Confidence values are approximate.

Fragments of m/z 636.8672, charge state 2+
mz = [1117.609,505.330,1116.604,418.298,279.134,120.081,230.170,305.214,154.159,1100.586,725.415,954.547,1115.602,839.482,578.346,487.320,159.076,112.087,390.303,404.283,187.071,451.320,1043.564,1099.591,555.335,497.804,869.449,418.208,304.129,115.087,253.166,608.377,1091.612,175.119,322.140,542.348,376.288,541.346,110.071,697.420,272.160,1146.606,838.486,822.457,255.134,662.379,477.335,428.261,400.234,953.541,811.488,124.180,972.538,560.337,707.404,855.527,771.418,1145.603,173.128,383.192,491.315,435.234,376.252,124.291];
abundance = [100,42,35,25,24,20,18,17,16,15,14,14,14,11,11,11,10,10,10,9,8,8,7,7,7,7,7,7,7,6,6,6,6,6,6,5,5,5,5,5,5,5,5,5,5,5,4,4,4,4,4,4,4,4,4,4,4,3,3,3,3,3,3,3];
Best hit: [+304.2071]-VSSFLRPY
ID confidence: 99%
Runners-up: none in contention
PTMs: a TMTpro tag on the N-terminus | Formula: C54[13C]7H94N12[15N]2O15 | Monoisotopic mass: 1271.7199 Da | Error: -0.0 ppm | Explained intensity: 23% | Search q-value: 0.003 | Protein's organism: Homo sapiens | Neutral mass: 1271.720 Da | Termini: one end was not made by the enzyme | Stretches of unproven order: P7-Y8
Peak identities: 279.134 is y2+ | 435.234 is y3+ | 869.449 is y7+ | 404.283 is b1+ | 491.315 is b2+ | 578.346 is b3+ | 725.415 is b4+ | 497.804 is b6++ | 418.208 is y3-NH3+ | 560.337 is b3-H2O+ | 707.404 is b4-H2O+ | 376.288 is a1+ | 697.420 is a4+ | 112.087 is immonium R-NH3 | 120.081 is immonium F | 305.214 is intact tag

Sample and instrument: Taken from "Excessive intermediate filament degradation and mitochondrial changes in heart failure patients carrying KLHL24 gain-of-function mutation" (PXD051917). The origin of the sample is Homo sapiens. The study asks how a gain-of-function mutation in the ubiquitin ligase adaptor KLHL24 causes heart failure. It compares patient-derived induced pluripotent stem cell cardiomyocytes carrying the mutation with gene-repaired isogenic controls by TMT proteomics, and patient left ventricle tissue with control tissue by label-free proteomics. The proteins underwent trypsin digestion. Data were collected with HCD fragmentation on Orbitrap Exploris 480.